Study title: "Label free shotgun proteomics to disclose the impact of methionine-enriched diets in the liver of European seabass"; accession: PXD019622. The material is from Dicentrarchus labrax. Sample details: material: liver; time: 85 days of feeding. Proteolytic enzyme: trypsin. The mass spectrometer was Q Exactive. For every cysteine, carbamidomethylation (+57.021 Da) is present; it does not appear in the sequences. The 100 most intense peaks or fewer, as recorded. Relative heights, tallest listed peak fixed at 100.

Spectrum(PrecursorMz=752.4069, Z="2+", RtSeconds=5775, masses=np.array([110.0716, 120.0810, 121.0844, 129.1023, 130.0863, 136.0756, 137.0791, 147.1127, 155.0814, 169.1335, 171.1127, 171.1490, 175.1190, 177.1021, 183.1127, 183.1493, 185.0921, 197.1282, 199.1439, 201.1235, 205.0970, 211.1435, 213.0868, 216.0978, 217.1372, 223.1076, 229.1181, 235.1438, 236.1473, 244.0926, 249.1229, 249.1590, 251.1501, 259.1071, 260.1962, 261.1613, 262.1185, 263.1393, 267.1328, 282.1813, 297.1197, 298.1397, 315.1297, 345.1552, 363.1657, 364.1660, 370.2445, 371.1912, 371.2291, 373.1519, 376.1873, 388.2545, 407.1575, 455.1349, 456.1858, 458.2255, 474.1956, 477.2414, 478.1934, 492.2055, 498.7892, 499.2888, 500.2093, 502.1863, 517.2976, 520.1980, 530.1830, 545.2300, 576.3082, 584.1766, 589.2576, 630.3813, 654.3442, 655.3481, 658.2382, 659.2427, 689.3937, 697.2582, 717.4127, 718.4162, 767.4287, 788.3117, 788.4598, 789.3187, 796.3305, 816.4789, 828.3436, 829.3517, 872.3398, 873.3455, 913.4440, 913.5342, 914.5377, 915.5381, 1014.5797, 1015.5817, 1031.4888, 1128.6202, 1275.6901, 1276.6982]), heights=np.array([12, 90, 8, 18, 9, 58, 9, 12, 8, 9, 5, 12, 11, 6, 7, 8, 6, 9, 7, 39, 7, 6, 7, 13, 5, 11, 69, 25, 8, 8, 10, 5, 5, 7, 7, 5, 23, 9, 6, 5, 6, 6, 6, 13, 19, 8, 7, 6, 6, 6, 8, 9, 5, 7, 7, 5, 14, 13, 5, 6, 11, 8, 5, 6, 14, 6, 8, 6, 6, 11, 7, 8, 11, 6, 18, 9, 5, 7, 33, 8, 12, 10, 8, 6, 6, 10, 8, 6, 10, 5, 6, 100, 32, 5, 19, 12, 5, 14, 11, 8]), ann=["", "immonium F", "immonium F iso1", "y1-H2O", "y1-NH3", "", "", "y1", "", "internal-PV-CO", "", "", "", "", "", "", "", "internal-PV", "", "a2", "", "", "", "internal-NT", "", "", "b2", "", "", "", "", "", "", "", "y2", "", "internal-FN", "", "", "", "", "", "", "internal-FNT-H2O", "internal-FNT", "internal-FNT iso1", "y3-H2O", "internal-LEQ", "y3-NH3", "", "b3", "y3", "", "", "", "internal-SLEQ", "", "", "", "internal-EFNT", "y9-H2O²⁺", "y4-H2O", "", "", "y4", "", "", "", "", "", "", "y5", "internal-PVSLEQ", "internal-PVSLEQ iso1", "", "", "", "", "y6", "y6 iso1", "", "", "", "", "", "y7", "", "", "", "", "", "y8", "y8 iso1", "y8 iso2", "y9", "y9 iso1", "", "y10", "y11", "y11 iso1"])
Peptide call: VEFNTPVSLEQIK
ID confidence: 99%
Molecular formula: C68H110N16O22
Calculated monoisotopic mass: 1502.7981 Da
Precursor error: +0.8 ppm
Cleavages seen: 11 of 12